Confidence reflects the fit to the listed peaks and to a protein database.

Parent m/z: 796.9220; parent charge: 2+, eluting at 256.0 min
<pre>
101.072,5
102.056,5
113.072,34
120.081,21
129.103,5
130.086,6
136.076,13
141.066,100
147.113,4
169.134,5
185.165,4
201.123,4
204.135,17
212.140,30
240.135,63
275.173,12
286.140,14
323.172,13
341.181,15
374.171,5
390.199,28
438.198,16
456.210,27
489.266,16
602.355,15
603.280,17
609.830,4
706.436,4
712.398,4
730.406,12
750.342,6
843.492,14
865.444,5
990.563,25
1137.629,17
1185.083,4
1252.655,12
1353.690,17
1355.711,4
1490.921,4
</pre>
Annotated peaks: 147.113 y1 +K, 204.135 y2 +G, 275.173 y3 +A, 390.199 y4 +D, 489.266 y5 +V, 602.355 y6 +L, 730.406 y7 +Q, 843.492 y8 +L, 990.563 y9 +F, 1137.629 y10 +F, 1252.655 y11 +D, 1353.690 y12 +T, 141.066 b1 +[Carbamyl]-P, 240.135 b2 +V, 341.181 b3 +T, 456.210 b4 +D, 603.280 b5 +F, 750.342 b6 +F, 129.103 y1-H2O, 130.086 y1-NH3, 712.398 y7-H2O, 323.172 b3-H2O, 438.198 b4-H2O, 113.072 a1, 212.140 a2, 201.123 int VT, 286.140 int VDA, 101.072 immonium Q, 120.081 immonium F
Shortlist: {"[Carbamyl]-PVTDFFLQLVDAGK": "99%"}
Mods: carbamylation on the N-terminus | Molecular formula: C74H113N17O22 | Monoisotopic mass: 1591.8246 Da | Mass error: +3.0 ppm | Matched intensity: 91% | Backbone bonds with an ion: 13 of 13 | Taxon: Homo sapiens

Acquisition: The sample comes from Homo sapiens. Sample details: material: cell line; strain: IGROV1CP. The protease used was trypsin. Peptides were fragmented with HCD.